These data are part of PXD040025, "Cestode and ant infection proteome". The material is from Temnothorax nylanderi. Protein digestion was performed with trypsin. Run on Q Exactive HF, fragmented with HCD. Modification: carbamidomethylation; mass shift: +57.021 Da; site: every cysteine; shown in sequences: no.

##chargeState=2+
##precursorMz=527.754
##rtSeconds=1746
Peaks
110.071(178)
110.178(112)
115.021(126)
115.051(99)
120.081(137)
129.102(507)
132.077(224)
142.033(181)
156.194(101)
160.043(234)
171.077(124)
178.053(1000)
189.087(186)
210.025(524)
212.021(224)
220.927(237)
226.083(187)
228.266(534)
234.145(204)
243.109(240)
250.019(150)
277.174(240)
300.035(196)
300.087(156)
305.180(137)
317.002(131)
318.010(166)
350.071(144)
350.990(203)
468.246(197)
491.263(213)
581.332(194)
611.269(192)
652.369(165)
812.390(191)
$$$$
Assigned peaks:
m/z 234.145: y2 +SK
m/z 305.180: y3 +A
m/z 468.246: y4 +Y
m/z 581.332: y5 +L
m/z 652.369: y6 +A
m/z 812.390: y7 +C
m/z 243.109: b2 +NQ
m/z 129.102: y1-H2O
m/z 226.083: b2-NH3
Possible peptides:
#1 NQCALYASK: confident
Share of listed intensity explained: 25%
Bond coverage: 6 of 8
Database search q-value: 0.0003
Neutral mass: 1053.493 Da
Order not shown by the fragments: N1-Q2, S8-K9